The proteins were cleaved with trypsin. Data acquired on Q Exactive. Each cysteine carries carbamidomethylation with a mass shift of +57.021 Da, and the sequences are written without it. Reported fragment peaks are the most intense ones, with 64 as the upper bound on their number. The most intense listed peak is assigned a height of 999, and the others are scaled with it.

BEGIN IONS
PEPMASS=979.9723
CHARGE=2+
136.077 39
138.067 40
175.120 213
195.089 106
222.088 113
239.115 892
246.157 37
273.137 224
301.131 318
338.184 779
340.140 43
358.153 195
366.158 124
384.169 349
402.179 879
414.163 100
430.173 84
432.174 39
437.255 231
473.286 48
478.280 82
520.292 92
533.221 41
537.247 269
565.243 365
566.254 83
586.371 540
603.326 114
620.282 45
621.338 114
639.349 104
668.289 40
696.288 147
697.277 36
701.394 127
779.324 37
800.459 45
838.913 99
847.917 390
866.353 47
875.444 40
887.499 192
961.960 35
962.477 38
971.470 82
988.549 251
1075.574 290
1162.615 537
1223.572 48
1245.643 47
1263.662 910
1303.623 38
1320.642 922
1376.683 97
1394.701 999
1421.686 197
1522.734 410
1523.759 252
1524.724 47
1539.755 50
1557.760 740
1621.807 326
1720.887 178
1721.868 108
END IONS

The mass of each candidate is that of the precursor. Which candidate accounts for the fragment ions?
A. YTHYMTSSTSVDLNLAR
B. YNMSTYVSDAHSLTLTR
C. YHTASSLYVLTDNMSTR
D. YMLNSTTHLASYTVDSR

It's A: YTHYMTSSTSVDLNLAR.

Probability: 99%
Marked peaks: y1 (175.120), y2 (246.157), y4 (473.286), y5 (586.371), y6 (701.394), y7 (800.459), y8 (887.499), y9 (988.549), y10 (1075.574), y11 (1162.615), y12 (1263.662), y13 (1394.701), y14 (1557.760), y15 2+ (847.917), b3 (402.179), b4 (565.243), b5 (696.288), y12-H2O (1245.643), y13-H2O (1376.683), y14-H2O (1539.755), y15-H2O 2+ (838.913), b3-H2O (384.169), b6-H2O (779.324), b7-H2O (866.353), a4 (537.247), a5 (668.289), internal-TH (239.115), internal-HY-CO (273.137), internal-HY (301.131), internal-HYM (432.174), internal-THYM (533.221), Imm-Y (136.077)